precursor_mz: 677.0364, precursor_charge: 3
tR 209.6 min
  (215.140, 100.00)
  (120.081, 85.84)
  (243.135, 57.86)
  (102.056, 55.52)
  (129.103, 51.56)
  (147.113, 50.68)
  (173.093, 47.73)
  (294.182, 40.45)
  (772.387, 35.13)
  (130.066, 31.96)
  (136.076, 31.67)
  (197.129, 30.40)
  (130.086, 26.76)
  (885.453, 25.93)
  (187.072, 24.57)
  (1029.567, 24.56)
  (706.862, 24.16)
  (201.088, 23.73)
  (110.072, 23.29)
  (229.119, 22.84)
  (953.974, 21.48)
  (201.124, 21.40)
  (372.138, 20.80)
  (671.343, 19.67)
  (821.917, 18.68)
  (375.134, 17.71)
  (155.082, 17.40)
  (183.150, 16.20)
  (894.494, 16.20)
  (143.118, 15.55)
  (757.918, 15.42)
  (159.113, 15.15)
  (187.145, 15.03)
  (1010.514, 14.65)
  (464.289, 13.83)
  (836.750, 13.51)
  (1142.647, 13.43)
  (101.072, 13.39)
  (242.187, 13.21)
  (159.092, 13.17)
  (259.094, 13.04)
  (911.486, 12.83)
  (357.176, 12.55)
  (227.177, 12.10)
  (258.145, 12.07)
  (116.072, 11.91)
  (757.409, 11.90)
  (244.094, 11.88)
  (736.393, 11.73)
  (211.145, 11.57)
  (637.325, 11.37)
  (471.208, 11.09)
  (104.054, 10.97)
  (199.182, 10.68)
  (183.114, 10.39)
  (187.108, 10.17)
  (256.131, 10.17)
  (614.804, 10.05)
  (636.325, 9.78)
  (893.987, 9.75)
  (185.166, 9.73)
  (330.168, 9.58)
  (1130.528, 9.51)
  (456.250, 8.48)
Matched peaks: 102.06 imm(E); 110.07 imm(H); 120.08 imm(F); 129.10 y1-H2O; 130.09 y1-NH3; 147.11 y1; 197.13 y3++; 215.14 a2; 243.14 b2; 294.18 y2; 330.17 b3; 464.29 y4; 893.99 y16++; 894.49 y16++ M+1; 1029.57 y9
Sequence: LESSVEELISDHLLAVFK
Est. probability: 99%
Modified residues: none
Molecular formula: C92H149N21O30
Monoisotopic mass: 2028.0779 Da
Matched intensity: 42%
Taxon: Homo sapiens
Precursor neutral mass: 2028.087 Da
Stretches of unproven order: L1-E2, S4-I9, S10-L14

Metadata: Biological source: Homo sapiens. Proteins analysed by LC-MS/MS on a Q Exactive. Conditions of this sample: method: Q Exactive, LC-MS/MS. The enzyme used for digestion was trypsin. Dissociation method: HCD.